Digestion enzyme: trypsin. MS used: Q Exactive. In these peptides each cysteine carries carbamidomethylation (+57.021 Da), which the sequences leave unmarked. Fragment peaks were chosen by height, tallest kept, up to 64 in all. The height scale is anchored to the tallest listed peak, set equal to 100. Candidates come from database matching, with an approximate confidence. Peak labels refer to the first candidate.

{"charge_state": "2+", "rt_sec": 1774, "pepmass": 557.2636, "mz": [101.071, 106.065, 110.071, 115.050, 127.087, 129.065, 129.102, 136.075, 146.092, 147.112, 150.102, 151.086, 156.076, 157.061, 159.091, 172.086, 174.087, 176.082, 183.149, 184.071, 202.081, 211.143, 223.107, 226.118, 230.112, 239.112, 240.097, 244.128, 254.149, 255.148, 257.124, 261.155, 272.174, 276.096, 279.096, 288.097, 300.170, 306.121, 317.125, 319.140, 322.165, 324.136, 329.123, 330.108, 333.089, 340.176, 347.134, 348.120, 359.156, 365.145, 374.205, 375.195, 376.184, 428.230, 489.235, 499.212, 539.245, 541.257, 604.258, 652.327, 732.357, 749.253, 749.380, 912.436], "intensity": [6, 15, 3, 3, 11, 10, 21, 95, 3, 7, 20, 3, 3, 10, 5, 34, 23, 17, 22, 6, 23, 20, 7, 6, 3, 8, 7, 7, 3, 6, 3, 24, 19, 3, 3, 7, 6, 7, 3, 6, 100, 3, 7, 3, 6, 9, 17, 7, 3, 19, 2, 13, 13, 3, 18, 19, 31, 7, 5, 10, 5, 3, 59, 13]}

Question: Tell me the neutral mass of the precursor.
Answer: 1112.513 Da; that is (m/z − 1.00728) times 2.

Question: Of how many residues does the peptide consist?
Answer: A total of 9 residues.

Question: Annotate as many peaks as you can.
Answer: 147.11 [y1], 261.16 [y2], 376.18 [y3], 539.25 [y4], 652.33 [y5], 749.38 [y6], 375.20 [y6 2+], 912.44 [y7], 202.08 [b2], 365.15 [b3], 129.10 [y1-H2O], 244.13 [y2-NH3], 359.16 [y3-NH3], 732.36 [y6-NH3], 184.07 [b2-H2O], 347.13 [b3-H2O], 348.12 [b3-NH3], 174.09 [a2], 183.15 [internal-PI-CO], 211.14 [internal-PI], 279.10 [internal-YD], 374.21 [internal-YPI], 489.24 [internal-PIYD], 136.08 [Y immonium]

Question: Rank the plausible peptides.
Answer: NSYPIYDNK
Certainty: very high

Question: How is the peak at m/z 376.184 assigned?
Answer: m/z 376.184 is due to y3, that is, the last 3 residues (DNK), charge 1+.